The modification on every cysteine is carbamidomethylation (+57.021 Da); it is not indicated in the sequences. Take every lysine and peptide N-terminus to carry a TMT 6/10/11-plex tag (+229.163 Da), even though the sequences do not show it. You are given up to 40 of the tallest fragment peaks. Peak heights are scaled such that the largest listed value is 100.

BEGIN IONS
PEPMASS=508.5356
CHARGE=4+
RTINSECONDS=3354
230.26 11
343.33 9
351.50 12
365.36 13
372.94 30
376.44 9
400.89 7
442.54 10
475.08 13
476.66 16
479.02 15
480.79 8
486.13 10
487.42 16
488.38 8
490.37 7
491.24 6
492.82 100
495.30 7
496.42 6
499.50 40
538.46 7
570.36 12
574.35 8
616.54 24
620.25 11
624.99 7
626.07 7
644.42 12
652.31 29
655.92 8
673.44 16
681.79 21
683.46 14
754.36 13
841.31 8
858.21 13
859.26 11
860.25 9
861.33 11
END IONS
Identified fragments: 372.94 y4++; 479.02 y6++; 616.54 y8++; 652.31 y9++; 480.79 y10+++; 499.50 y11+++; 365.36 b5++; 400.89 b6++; 538.46 b8++; 644.42 b10++; 574.35 b4-H2O
ID: M(ox)ASGHAFQPDLVKR (confidence 98%)
PTMs: oxidation on M1 | Elemental formula: C84[13C]8H149N23[15N]2O24S | Calculated mass: 2030.1137 Da | Precursor error: -0.2 ppm | Bonds covered: 6 of 13 | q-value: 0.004 | Precursor neutral mass: 2030.113 Da | Order not shown by the fragments: M1-S3, F7-Q8, P9-D10, L11-R14

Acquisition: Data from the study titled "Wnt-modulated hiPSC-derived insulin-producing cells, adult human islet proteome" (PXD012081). Taxonomy: Homo sapiens. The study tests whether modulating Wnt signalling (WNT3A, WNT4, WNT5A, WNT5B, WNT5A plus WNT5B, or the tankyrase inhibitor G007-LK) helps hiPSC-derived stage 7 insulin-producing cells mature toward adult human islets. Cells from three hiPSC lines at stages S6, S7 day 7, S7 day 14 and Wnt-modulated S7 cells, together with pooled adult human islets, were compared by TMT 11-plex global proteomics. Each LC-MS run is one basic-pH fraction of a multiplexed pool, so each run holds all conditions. The sample: run type: fraction series; material: hiPSC-derived pancreatic endocrine cells and adult pancreatic islets (mixed in TMT pool); extract: basic pH reversed-phase peptide fraction. The enzyme used for digestion was trypsin. Instrument used: Orbitrap Fusion. Fragmentation used: CID. Low-resolution MS/MS; allow 0.5 m/z on fragment masses.